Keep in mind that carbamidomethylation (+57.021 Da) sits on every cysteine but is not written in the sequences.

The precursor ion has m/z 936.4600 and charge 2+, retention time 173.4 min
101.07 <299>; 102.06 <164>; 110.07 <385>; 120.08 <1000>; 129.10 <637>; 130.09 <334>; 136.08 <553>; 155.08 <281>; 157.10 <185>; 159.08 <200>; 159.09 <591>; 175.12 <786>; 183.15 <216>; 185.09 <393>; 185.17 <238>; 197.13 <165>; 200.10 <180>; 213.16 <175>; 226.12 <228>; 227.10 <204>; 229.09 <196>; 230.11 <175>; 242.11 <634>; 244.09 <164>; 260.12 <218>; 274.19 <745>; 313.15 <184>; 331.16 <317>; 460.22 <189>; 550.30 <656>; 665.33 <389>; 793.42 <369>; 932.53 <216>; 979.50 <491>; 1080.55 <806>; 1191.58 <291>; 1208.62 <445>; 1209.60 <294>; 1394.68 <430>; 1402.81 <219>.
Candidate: TTGAFWQTWKDFEVR
Reliability: 99%
PTMs: none | Theoretical neutral mass: 1870.9002 Da | Source protein: Pre-mRNA-splicing factor SYF1 (XAB2, Q9HCS7) | Residues: 699-713 | Protein's organism: Homo sapiens | Measured neutral mass: 1870.905 Da
Peak labels: 101.07: immonium Q; 102.06: immonium E; 120.08: immonium F; 159.08: internal-TG; 159.09: immonium W; 175.12: y_1; 185.09: b_2-18; 230.11: internal-QT; 242.11: b_3-18; 260.12: b_3; 274.19: y_2; 313.15: b_4-18; 331.16: b_4; 460.22: b_5-18; 550.30: y_4; 665.33: y_5; 793.42: y_6; 979.50: y_7; 1080.55: y_8; 1191.58: y_9-17; 1208.62: y_9; 1394.68: y_10

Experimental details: This one is from Homo sapiens. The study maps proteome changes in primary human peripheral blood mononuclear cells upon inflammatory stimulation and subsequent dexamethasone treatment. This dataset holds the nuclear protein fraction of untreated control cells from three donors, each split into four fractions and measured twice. Enzymatic digestion was performed using trypsin. The experiment used HCD for fragmentation.